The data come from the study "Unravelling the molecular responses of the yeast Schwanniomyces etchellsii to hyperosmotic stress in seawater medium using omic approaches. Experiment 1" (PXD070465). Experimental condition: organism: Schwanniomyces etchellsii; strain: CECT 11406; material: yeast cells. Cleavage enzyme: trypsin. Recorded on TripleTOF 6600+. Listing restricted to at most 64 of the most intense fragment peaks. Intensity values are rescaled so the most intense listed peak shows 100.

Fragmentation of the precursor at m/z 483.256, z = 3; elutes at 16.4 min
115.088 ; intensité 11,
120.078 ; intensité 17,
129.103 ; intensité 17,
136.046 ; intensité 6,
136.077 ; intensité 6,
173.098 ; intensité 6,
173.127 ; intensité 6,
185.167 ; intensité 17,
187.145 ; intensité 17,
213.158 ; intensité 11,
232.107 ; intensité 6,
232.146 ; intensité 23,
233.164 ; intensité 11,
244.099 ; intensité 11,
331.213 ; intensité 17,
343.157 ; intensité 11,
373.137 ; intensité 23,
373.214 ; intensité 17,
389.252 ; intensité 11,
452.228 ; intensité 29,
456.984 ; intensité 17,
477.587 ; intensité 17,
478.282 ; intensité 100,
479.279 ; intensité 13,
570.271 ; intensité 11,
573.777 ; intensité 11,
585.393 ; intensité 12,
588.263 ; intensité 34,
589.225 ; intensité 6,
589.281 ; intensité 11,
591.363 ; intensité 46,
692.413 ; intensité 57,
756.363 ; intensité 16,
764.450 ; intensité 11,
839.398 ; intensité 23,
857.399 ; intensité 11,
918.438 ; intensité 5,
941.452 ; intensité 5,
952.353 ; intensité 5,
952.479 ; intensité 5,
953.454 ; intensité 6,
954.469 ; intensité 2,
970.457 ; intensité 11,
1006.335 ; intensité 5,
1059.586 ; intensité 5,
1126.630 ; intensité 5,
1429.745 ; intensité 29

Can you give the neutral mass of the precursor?
1446.746 Da, which is the difference m/z − 1.00728 multiplied by 3.

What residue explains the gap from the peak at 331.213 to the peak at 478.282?
gap=147.069; residue=phenylalanine (F); residue mass=147.068

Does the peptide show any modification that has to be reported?
Modifications to report: none.

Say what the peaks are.
331.213 -> y3 +VGR; 478.282 -> y4 +F; 591.363 -> y5 +L; 692.413 -> y6 +T; 588.263 -> b5; 343.157 -> b6++ +P; 756.363 -> b7 +A; 857.399 -> b8 +T; 373.214 -> y7-H2O++; 839.398 -> b8-H2O; 952.479 -> b9-H2O; 953.454 -> b9-NH3; 477.587 -> precursor-NH3+++; 373.137 -> int NEE; 120.078 -> imm(F)

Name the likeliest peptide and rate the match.
1) SKNEEPATLFVGR (confident)